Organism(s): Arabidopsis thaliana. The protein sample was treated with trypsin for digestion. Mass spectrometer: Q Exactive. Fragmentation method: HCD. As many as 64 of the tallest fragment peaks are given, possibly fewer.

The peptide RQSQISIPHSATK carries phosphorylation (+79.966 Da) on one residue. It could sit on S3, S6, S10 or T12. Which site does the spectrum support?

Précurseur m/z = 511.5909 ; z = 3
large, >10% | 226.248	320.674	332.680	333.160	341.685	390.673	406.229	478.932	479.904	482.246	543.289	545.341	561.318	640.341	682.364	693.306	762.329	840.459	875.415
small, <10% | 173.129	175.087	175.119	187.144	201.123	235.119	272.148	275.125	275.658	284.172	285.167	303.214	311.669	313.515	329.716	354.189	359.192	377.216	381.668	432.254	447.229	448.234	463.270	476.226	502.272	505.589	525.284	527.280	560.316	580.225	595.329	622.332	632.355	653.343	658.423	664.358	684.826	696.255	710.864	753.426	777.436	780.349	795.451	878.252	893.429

The modification is located at S3, i.e. RQS(+79.97)QISIPHSATK. Putting the modification on S3 matches b4 at 580.225, b5 at 693.306 and y8 at 840.459; putting it on S6 does not. The fragment evidence, y6^2+ at 320.674, y6 at 640.341 and y8 at 840.459, agrees with S3 but not with S10. A fit to y6^2+ at 320.674, y6 at 640.341 and y8 at 840.459 is obtained with S3 and not with T12.

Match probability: 99%
Peaks accounted for:
173.129 → internal IS-CO
201.123 → internal IS
235.119 → internal PH
272.148 → y5^2+
285.167 → b2
311.669 → y6-H2O^2+
320.674 → y6^2+
341.685 → b6-H3PO4^2+
354.189 → b3-H3PO4
377.216 → y7^2+
381.668 → b6-H2O^2+
390.673 → b6^2+
406.229 → y4
478.932 → p-H3PO4^3+
482.246 → b4-H3PO4
505.589 → p-H2O^3+
525.284 → y5-H2O
543.289 → y5
580.225 → b4
595.329 → b5-H3PO4
622.332 → y6-H2O
640.341 → y6
682.364 → b6-H3PO4
684.826 → b12-H2O^2+
693.306 → b5
753.426 → y7
762.329 → b6-H2O
795.451 → b7-H3PO4
840.459 → y8
875.415 → b7-H2O
893.429 → b7